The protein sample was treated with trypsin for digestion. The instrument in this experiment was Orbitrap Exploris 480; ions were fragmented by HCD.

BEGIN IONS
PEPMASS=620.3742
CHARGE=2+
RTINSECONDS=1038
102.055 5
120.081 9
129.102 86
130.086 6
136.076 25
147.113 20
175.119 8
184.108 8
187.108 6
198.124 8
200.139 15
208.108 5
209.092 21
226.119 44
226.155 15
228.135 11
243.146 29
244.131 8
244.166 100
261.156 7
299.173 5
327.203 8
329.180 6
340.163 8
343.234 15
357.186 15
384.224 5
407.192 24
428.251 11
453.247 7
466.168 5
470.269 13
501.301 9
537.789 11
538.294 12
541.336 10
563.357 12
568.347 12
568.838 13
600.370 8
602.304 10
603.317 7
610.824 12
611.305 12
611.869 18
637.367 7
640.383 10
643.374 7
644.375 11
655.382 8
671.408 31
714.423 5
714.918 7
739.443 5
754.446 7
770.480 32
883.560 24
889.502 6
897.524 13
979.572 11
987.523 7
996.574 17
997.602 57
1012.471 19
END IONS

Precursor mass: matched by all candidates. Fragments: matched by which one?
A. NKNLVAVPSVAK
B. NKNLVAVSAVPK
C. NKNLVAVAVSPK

NKNLVAVSAVPK (B). Matched b and y fragment ions: 13 for A, 17 for B and 15 for C.

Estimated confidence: confident
Marked peaks: {"y1-H2O": 129.10, "y1-NH3": 130.09, "y1": 147.11, "internal VS": 187.11, "internal NL-CO": 200.14, "b2-NH3": 226.12, "y2-H2O": 226.16, "internal NL": 228.14, "b2": 243.15, "y2": 244.17, "y7-H2O²⁺": 327.20, "internal AVSA": 329.18, "b3-NH3": 340.16, "y3": 343.23, "b3": 357.19, "b4-NH3": 453.25, "b4": 470.27, "y5": 501.30, "y11²⁺": 563.36, "y6": 600.37, "p-NH3²⁺": 611.87, "b6": 640.38, "y7": 671.41, "b7": 739.44, "y8": 770.48, "y9": 883.56, "b9": 897.52, "b10-NH3": 979.57, "b10": 996.57, "y10": 997.60}